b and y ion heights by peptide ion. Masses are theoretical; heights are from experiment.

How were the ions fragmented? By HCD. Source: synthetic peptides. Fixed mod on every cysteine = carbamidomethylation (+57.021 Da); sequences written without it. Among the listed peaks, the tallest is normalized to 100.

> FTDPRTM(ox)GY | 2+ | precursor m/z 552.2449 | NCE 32
182.081 7 y1
239.103 4 y2
249.123 10 b2
364.150 2 b3
370.673 3 y6^2
643.287 1 y5
740.340 100 y6
855.367 10 y7
865.387 2 b7
922.409 2 b8
956.414 7 y8

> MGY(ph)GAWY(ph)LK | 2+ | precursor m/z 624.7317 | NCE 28
147.113 40 y1
189.069 21 b2
260.197 52 y2
432.099 31 b3
489.120 11 b4
503.227 55 y3
559.211 54 y8^2
689.306 52 y4
817.364 74 y6
1060.394 49 y7
1117.416 100 y8

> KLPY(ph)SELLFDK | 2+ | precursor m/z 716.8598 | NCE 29
147.113 3 y1
242.186 6 b2
262.140 4 y2
409.208 4 y3
522.292 2 y4
582.269 1 b4
596.270 100 y9^2
635.376 1 y5
652.812 13 y10^2
851.451 1 y7
911.427 2 b7
1024.511 2 b8
1094.481 2 y8
1171.580 2 b9
1191.533 35 y9
1286.607 2 b10
1304.617 4 y10

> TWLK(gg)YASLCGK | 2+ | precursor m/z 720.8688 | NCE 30
147.113 5 y1
204.134 16 y2
288.134 97 b2
364.165 29 y3
401.218 13 b3
477.249 17 y4
520.763 12 y8^2
564.281 35 y5
577.305 40 y9^2
635.318 41 y6
643.356 11 b4
670.345 14 y10^2
798.381 100 y7
806.420 4 b5
877.457 4 b6
964.489 1 b7
1040.519 71 y8
1077.573 2 b8
1153.603 62 y9
1237.603 2 b9

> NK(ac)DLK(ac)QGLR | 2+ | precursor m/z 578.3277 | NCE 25
175.119 12 y1
285.156 54 b2
288.203 4 y2
345.224 21 y3
400.183 13 b3
473.283 29 y4
513.267 10 b4
521.306 26 y8^2
643.389 25 y5
683.372 8 b5
756.473 24 y6
811.431 5 b6
871.500 100 y7
981.536 4 b8
1041.605 1 y8

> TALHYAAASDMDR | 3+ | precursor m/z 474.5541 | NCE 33
173.092 18 b2
175.119 56 y1
211.097 1 y3^2
268.610 2 y4^2
290.146 19 y2
293.653 4 b5^2
312.126 5 y5^2
329.171 7 b6^2
364.690 4 b7^2
421.186 96 y3
423.235 25 b4
536.213 67 y4
568.743 11 y10^2
586.298 19 b5
623.245 100 y5
657.336 35 b6
660.804 1 y12^2
694.282 37 y6
728.373 36 b7
765.320 19 y7
799.410 7 b8
836.357 15 y8
999.420 18 y9

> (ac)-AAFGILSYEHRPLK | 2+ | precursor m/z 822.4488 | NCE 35
147.113 18 y1
185.092 23 b2
260.197 3 y2
332.160 53 b3
357.250 11 y3
389.182 100 b4
502.266 21 b5
513.351 12 y4
515.277 8 y8^2
571.819 12 y9^2
628.362 3 y10^2
650.410 29 y5
656.872 6 y11^2
730.406 7 y12^2
779.452 12 y6
942.516 14 y7
1029.548 57 y8
1142.632 54 y9
1255.716 9 y10
1312.737 22 y11

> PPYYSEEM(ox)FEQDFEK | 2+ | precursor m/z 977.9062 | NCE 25
147.113 26 y1
276.155 27 y2
358.176 15 b3
423.224 59 y3
521.239 20 b4
538.251 29 y4
737.314 11 b6
866.357 13 b7
929.380 100 y14^2
942.420 10 y7
1013.392 13 b8
1160.460 11 b9
1218.498 14 y9
1289.503 39 b10
1434.573 31 y11
1532.589 38 b12
1597.636 24 y12
1679.657 11 b13
1808.700 12 b14

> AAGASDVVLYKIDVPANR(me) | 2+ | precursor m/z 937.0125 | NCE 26
136.074 5 imm(Y)
189.135 16 y1
271.140 5 b4
471.267 81 y4
473.199 17 b6
570.336 80 y5
572.267 31 b7
651.382 5 y11^2
671.336 51 b8
685.363 51 y6
700.917 35 y12^2
750.409 5 b15^2
758.430 7 y13^2
784.420 41 b9
798.447 85 y7
801.946 18 y14^2
837.465 6 y15^2
865.975 33 y16^2
901.494 5 y17^2
926.542 85 y8
947.483 32 b10
1075.578 13 b11
1089.605 100 y9
1188.662 39 b12
1202.689 82 y10
1301.758 47 y11
1303.689 61 b13
1400.826 6 y12
1402.758 43 b14
1515.853 5 y13
1684.891 5 b17

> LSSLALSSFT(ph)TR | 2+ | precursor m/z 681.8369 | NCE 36
175.119 65 y1
201.123 87 b2
276.167 100 y2
288.155 52 b3
472.277 36 b5
691.281 28 y5
778.313 67 y6
891.397 23 y7
962.434 40 y8
1075.518 17 y9

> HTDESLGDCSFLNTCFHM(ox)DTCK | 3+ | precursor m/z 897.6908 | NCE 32
147.113 55 y1
239.114 83 b2
307.143 28 y2
408.191 66 y3
570.215 26 b5
670.253 20 y5
683.299 32 b6
789.330 20 b14^2
807.312 35 y6
855.348 100 b8
954.381 73 y7
1015.379 20 b9
1102.411 80 b10
1114.411 29 y8
1249.479 86 b11
1329.502 66 y10

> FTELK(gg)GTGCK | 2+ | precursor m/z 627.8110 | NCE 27
147.113 13 y1
249.123 38 b2
307.143 9 y2
364.165 14 y3
378.166 23 b3
439.232 13 y7^2
465.213 9 y4
491.250 8 b4
503.753 29 y8^2
522.234 100 y5
554.277 48 y9^2
733.388 33 b5
764.372 65 y6
877.456 61 y7
1006.499 86 y8
1107.546 19 y9
1108.509 15 b9

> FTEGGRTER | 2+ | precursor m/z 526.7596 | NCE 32
175.119 100 y1
249.123 25 b2
338.180 83 y6^2
402.702 17 y7^2
405.209 8 y3
453.225 33 y8^2
804.396 8 y7
878.400 75 b8